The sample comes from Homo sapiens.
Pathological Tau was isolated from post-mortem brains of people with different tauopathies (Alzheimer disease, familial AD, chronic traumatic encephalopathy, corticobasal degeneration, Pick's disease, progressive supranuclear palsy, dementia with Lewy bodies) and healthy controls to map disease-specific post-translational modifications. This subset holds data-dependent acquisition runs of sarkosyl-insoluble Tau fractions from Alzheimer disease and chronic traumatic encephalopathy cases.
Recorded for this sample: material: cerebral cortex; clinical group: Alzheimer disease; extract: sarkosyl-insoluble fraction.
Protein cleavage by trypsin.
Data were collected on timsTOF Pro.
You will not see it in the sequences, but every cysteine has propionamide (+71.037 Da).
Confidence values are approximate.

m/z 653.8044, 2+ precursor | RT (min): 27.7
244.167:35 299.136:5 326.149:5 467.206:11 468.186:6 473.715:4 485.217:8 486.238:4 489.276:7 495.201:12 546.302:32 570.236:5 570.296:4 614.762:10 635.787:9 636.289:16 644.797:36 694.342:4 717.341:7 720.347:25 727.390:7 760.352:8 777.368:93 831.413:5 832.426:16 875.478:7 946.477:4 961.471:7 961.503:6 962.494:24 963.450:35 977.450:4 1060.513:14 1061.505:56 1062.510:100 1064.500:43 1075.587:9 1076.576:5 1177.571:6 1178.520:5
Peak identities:
y(4)	489.276
y(5) +G	546.302
y(6) +C	720.347
y(7) +G	777.368
y(8) +W	963.450
y(9) +T	1064.500
y(7)-NH3	760.352
y(8)-NH3++	473.715
b(3)-H2O	326.149
b(5)-NH3	570.236
parent-H2O++	644.797
Sequence: QNTWGCGNSLR (0.99)
Elemental formula: C53H83N19O18S; Theoretical neutral mass: 1305.5884 Da; Share of listed intensity explained: 42%; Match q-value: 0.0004; Organism: Homo sapiens; Measured neutral mass: 1305.594 Da; Specificity: one end was not made by the enzyme; Order taken from the database: Q1-N2, N8-R11